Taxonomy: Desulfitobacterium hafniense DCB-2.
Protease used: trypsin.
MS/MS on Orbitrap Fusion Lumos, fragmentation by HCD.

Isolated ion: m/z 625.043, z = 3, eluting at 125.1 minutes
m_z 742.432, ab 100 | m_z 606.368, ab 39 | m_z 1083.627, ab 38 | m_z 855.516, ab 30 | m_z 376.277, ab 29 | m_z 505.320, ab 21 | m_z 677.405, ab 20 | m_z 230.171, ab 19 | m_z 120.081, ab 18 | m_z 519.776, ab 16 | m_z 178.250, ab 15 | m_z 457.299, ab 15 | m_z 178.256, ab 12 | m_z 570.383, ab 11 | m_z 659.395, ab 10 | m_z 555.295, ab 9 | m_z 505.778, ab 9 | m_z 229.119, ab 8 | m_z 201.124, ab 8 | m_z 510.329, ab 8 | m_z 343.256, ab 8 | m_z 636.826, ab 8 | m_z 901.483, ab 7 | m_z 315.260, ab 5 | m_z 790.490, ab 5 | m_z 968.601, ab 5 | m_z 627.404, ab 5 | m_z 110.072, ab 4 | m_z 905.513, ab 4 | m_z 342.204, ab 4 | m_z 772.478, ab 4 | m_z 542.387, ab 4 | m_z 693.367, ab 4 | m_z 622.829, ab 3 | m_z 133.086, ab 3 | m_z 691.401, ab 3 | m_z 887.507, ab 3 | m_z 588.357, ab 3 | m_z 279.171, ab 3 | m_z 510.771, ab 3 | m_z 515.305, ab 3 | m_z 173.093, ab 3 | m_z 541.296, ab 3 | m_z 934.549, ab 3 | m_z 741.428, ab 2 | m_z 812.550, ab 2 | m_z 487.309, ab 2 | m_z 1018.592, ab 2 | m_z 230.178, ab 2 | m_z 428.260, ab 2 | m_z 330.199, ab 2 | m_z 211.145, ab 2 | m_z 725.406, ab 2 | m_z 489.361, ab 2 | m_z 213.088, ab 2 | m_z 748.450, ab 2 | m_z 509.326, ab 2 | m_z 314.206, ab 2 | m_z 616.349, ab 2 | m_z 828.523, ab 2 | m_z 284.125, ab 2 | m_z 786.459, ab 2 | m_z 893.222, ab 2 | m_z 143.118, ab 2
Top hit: (+229.16)-INIGDILDLATEK(+229.16)
How sure: very strong
Calculated monoisotopic mass: 1872.0974 Da | Backbone bonds with an ion: 12 of 12 | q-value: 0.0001 | Protein: Cupin 2 conserved barrel domain protein (Dhaf_1608, B8FPD2) | Measured neutral mass: 1872.107 Da | Residues whose order the peaks leave open: none
Labelled peaks:
b5	742.43
y3	606.37
b8	1083.63
b6	855.52
y1	376.28
y2	505.32
y4	677.41
whole tag	230.17
b2	457.30
b3	570.38
y4-18	659.40
internal DI	229.12
internal DI-28	201.12
b1	343.26
a1	315.26
y5	790.49
b7	968.60
b4	627.40
y6	905.51
internal DIL	342.20
y5-18	772.48
a3	542.39
y6-18	887.51
y3-18	588.36
internal AT	173.09
y2-18	487.31
y7	1018.59
y4-18(2+)	330.20
b5-17	725.41